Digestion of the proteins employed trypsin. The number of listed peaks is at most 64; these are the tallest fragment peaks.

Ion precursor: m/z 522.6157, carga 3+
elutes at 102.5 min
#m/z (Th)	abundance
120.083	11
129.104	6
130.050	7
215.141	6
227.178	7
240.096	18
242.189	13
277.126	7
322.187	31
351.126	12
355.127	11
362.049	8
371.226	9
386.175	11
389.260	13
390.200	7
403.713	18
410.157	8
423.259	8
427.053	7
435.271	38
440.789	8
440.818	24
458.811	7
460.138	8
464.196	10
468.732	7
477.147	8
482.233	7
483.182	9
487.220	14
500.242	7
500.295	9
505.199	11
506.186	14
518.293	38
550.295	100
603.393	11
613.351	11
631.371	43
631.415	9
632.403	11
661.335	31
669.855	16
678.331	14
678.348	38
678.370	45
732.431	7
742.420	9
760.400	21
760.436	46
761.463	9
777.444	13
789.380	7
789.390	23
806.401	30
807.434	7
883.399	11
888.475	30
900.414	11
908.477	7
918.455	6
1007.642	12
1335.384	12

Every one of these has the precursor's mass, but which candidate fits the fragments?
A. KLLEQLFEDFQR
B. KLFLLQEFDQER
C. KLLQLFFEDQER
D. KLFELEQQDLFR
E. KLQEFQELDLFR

Final answer: D, KLFELEQQDLFR.

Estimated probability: 99%
Ions assigned:
immonium F: 120.083
b2: 242.189
y2: 322.187
b3: 389.260
internal LFE: 390.200
y6 2+: 403.713
y3: 435.271
b4-H2O: 500.295
b4: 518.293
y4: 550.295
b5: 631.371
y5-NH3: 661.335
y5: 678.348
a6: 732.431
b6-H2O: 742.420
b6: 760.436
y6-NH3: 789.390
y6: 806.401
b7: 888.475